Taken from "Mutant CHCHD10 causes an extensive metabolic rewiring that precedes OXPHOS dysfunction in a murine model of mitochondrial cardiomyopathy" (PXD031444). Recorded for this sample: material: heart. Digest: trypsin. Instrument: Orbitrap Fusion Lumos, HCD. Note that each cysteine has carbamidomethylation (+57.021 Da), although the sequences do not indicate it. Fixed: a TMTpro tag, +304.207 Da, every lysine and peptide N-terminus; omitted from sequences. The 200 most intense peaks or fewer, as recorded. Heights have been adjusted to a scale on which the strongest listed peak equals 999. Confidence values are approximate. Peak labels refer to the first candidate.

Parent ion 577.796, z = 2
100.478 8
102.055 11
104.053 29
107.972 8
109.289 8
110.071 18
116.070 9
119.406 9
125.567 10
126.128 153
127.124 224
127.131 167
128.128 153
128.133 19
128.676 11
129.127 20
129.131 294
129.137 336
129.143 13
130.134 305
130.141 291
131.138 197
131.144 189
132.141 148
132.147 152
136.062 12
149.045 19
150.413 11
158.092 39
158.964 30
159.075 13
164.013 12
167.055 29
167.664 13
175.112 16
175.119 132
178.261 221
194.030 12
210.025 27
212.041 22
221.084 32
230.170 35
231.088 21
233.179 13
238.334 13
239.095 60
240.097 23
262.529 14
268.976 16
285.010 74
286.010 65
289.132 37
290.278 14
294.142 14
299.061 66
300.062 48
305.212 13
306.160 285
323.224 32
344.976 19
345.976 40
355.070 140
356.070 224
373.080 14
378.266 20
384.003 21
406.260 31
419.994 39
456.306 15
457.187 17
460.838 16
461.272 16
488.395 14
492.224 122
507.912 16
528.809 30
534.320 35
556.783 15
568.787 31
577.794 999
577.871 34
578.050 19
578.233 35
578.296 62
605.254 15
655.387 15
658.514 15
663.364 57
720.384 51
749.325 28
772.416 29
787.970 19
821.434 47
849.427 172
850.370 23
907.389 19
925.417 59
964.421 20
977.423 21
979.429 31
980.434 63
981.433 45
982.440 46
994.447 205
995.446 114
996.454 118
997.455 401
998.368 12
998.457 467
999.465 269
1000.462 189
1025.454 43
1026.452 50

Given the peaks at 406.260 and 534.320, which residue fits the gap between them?
The two peaks differ by 128.060; this matches glutamine (Q), residue mass 128.059.

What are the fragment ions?
y1 175.119 | y2 306.160 | y4 492.224 | y6 749.325 | b1 406.260 | b2 534.320 | b3 663.364 | b4 720.384 | b5 849.427 | y1-NH3 158.092 | y2-NH3 289.132 | a1 378.266 | a5 821.434 | parent-H2O^2+ 568.787 | parent^2+ 577.794 | immonium E 102.055 | immonium M 104.053 | intact tag 305.212 | reporter ion 126.128 | reporter ion 127.124 | reporter ion 127.131 | reporter ion 128.128 | reporter ion 128.133 | reporter ion 129.127 | reporter ion 129.131 | reporter ion 129.137 | reporter ion 129.143 | reporter ion 130.134 | reporter ion 130.141 | reporter ion 131.138 | reporter ion 131.144 | reporter ion 132.141 | reporter ion 132.147

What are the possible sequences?
- TQEGEMR - 99%

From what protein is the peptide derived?
Endoplasmic reticulum aminopeptidase 1 (Erap1, Q9EQH2), residues 158 to 164; number of other genes with the same peptide: 1.